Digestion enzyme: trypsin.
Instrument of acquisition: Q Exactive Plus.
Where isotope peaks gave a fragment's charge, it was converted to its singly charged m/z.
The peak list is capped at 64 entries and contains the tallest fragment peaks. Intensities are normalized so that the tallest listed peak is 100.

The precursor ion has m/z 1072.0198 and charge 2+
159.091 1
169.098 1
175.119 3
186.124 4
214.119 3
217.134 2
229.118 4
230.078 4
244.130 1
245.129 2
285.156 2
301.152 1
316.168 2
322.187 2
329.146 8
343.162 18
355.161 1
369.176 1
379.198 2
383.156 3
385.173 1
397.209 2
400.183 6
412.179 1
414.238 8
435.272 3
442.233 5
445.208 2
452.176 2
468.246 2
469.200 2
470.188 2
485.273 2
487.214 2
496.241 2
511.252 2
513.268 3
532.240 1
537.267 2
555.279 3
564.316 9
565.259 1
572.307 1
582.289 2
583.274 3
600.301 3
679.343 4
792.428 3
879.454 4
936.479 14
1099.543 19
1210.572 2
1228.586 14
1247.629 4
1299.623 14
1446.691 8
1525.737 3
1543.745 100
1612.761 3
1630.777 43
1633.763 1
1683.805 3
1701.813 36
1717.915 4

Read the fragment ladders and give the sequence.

The uncharged mass of the precursor at m/z 1072.0198 (2+) is 2142.025 Da.

In the y series, reading runs from the C-terminus and begins at water plus a proton (19.018):
y1 175.119: +156.101 = R
y2 322.187: +147.068 = F
y3 435.272: +113.085 = L/I
y4 564.316: +129.044 = E
y5 679.343: +115.027 = D
y6 792.428: +113.085 = L/I
y7 879.454: +87.026 = S
y8 936.479: +57.025 = G
y9 1099.543: +163.064 = Y
y10 1228.586: +129.043 = E
y11 1299.623: +71.037 = A
y12 1446.691: +147.068 = F
y13 1543.745: +97.054 = P
y14 1630.777: +87.032 = S
y15 1701.813: +71.036 = A
Spacing between the final y ion and MH+: 441.22 = an open gap

From a start of one proton (1.007), the b ions read from the N-terminal end:
b2 229.118: +228.111 = a gap, perhaps D + L/I, or E + V, or M + P
b3 343.162: +114.044 = N
b4 442.233: +99.071 = V
b5 513.268: +71.035 = A
b6 600.301: +87.033 = S

Putting the steps together: [gap 228.111]NVASPFAEYGSLDELFR. This is not a full sequence. L stands for leucine or isoleucine, which have the same mass.

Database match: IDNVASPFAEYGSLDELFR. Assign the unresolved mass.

228.111 Da is ID, whose residues add up to 228.111.
The whole peptide comes to 2142.027 Da, against 2142.025 measured.

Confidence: very strong
Fragment assignments: [(175.119, "y1"), (186.124, "int. NV-CO"), (214.119, "int. NV"), (217.134, "int. PF-CO"), (229.118, "b2"), (230.078, "int. DN"), (245.129, "int. PF"), (285.156, "int. NVA"), (316.168, "int. PFA"), (322.187, "y2"), (329.146, "int. DNV"), (343.162, "b3"), (400.183, "int. DNVA"), (414.238, "a4"), (435.272, "y3"), (442.233, "b4"), (445.208, "int. PFAE"), (485.273, "a5"), (496.241, "b5-NH3"), (513.268, "b5"), (564.316, "y4"), (572.307, "a6"), (582.289, "b6-H2O"), (583.274, "b6-NH3"), (600.301, "b6"), (679.343, "y5"), (792.428, "y6"), (879.454, "y7"), (936.479, "y8"), (1099.543, "y9"), (1210.572, "y10-H2O"), (1228.586, "y10"), (1299.623, "y11"), (1446.691, "y12"), (1525.737, "y13-H2O"), (1543.745, "y13"), (1612.761, "y14-H2O"), (1630.777, "y14"), (1683.805, "y15-H2O"), (1701.813, "y15")]